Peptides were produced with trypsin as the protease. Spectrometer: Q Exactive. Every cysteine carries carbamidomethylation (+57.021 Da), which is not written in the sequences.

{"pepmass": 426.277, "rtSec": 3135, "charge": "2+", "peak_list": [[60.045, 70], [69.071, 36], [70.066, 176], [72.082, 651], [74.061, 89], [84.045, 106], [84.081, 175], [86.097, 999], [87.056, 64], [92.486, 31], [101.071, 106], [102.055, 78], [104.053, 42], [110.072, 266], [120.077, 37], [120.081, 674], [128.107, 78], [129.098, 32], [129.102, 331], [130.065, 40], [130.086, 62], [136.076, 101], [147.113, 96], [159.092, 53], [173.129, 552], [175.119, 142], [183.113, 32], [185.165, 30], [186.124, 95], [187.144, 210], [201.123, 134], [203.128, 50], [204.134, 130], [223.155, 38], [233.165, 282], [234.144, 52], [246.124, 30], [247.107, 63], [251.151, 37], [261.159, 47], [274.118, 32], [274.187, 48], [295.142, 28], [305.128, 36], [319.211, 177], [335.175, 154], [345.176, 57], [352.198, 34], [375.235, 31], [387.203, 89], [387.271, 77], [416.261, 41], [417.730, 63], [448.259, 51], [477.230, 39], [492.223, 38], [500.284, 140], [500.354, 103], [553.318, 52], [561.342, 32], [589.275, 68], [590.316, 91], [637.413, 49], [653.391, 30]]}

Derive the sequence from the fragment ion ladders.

For precursor m/z 426.277 and charge 2+: neutral mass 850.539 Da.

The y-ion series, read from the C-terminus, with a start of 19.018 (water plus a proton):
y1 175.119: +156.101 = R
y2 274.187: +99.068 = V
y3 387.271: +113.084 = L/I
y4 500.354: +113.083 = L/I
Delta mass, final y ion to intact peptide (MH+): 351.19 = a gap that this step does not resolve

b-ion series, N-terminus onward, starting at 1.007 (a proton):
b2 251.151: +250.144 = a gap that may be H + L/I (this step gives no order)
b3 352.198: +101.047 = T

Putting the steps together: <gap 250.144>TLLVR. This is not a full sequence. L stands for leucine or isoleucine, which have the same mass.

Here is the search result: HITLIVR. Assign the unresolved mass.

HI weighs 250.143, for the gap of 250.144.
Its calculated mass is 850.539 Da, and the precursor gives 850.539.

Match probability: 90%
What each peak is:
72.082: imm V
74.061: imm T
86.097: imm L/I
110.072: imm H
175.119: y1+
223.155: a2+
251.151: b2+
274.187: y2+
352.198: b3+
387.271: y3+
500.354: y4+